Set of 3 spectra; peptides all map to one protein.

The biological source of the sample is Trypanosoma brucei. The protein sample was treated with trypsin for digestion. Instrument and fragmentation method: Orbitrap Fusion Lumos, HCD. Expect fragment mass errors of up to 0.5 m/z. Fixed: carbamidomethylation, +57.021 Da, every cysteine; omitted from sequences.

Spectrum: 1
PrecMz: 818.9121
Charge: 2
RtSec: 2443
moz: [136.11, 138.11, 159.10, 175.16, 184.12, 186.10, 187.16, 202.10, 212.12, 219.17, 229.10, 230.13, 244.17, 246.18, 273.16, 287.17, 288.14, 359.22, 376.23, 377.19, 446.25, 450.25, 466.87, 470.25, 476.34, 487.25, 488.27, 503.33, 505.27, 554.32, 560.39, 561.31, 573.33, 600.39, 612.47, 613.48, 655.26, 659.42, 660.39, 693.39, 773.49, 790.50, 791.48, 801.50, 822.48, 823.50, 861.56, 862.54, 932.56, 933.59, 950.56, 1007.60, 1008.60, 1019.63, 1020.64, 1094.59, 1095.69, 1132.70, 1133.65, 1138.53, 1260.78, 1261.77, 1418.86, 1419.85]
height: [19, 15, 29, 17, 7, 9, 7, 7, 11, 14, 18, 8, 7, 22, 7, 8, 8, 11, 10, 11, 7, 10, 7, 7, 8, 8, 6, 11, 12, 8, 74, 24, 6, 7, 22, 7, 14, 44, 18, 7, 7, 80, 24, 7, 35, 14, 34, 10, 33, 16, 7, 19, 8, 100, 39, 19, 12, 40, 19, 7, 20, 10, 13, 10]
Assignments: y(1) (175.16), b(2)-NH3 (202.10), b(2) (219.17), y(2) (246.18), b(4)-H2O (359.22), y(3)-NH3 (376.23), b(4) (377.19), y(4) (450.25), y(10)(2+) (466.87), b(5)-H2O (487.25), b(5) (505.27), b(6)-H2O (600.39), y(7) (693.39), y(8)-NH3 (773.49), y(8) (790.50), y(8) 13C (791.48), y(9) (861.56), y(9) 13C (862.54), y(10) (932.56), y(10) 13C (933.59), y(11) (1019.63), y(11) 13C (1020.64), y(12) (1132.70), y(12) 13C (1133.65), y(13) (1260.78), y(13) 13C (1261.77), y(15) (1418.86), y(15) 13C (1419.85)
ID: AM[Oxidation]GTQISAAPGSVGFAR - almost certain, 99%

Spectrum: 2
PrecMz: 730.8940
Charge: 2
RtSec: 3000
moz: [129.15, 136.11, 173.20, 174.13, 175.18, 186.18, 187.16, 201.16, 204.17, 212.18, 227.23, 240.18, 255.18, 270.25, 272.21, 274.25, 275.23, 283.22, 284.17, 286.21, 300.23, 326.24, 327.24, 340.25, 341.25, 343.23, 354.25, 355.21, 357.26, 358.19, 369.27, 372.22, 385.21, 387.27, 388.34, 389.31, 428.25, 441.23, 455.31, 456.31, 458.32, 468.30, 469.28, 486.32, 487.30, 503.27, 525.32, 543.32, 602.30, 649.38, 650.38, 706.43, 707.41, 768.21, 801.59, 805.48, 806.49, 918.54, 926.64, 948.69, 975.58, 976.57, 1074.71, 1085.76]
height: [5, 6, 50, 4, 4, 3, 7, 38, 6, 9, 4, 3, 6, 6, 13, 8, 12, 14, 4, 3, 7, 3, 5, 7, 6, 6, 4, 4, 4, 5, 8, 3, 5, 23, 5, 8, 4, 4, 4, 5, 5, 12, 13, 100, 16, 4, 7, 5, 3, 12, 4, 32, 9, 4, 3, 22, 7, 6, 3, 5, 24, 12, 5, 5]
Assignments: y(1)-H2O (129.15), imm Y (136.11), a(2) (173.20), y(2)-H2O (186.18), y(2)-NH3 (187.16), b(2) (201.16), y(2) (204.17), b(3) (272.21), y(3) (275.23), b(4)-H2O (369.27), y(4)-NH3 (372.22), b(4) (387.27), b(4) 13C (388.34), y(4) (389.31), a(5) (458.32), b(5)-H2O or y(5)-H2O (468.30), y(5)-NH3 or b(5)-NH3 (469.28), y(5) or b(5) (486.32), b(6)-H2O (525.32), b(6) (543.32), y(6) (649.38), y(6) 13C (650.38), y(7) (706.43), y(7) 13C (707.41), y(8) (805.48), y(8) 13C (806.49), y(9) (918.54), y(10) or b(10) (975.58), y(11) (1074.71)
ID: SLADVGLVGYPNAGK - almost certain, 99%

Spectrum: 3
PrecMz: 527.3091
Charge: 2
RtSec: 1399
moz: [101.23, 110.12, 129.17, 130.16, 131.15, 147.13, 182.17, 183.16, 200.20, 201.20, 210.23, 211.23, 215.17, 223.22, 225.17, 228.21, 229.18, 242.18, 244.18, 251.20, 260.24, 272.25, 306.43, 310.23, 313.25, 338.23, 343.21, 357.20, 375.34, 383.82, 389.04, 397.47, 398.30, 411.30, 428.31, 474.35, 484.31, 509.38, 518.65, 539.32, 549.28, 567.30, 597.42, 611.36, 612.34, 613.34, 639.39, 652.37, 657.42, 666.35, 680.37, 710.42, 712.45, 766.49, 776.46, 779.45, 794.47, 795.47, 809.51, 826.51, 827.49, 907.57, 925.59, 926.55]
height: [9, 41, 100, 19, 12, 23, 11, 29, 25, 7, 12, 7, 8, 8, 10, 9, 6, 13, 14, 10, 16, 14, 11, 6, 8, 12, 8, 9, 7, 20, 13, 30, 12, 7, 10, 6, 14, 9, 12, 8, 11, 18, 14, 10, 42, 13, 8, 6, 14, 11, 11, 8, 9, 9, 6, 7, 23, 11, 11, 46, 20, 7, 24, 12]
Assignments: a(1) (101.23), imm H (110.12), y(1)-H2O (129.17), y(1) (147.13), a(2) (200.20), b(2)-H2O (210.23), b(2) (228.21), y(2) (260.24), y(4) (484.31), precursor-H2O(2+) (518.65), y(5) (597.42), b(6)-H2O (639.39), b(6) (657.42), y(6) (712.45), a(7) (766.49), b(7)-H2O (776.46), b(7) (794.47), b(7) 13C (795.47), y(7)-NH3 (809.51), y(7) (826.51), y(7) 13C (827.49), y(8) (925.59), y(8) 13C (926.55)
ID: KVNDLSHIK - almost certain, 99%

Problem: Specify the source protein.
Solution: GTP-binding protein, putative (Tb10.6k15.3230, Q38AM0).

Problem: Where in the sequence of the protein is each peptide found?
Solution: KVNDLSHIK (66-74), AMGTQISAAPGSVGFAR (75-91), SLADVGLVGYPNAGK (173-187).

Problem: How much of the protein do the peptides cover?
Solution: Sequence coverage: 41/472 residues, 9%.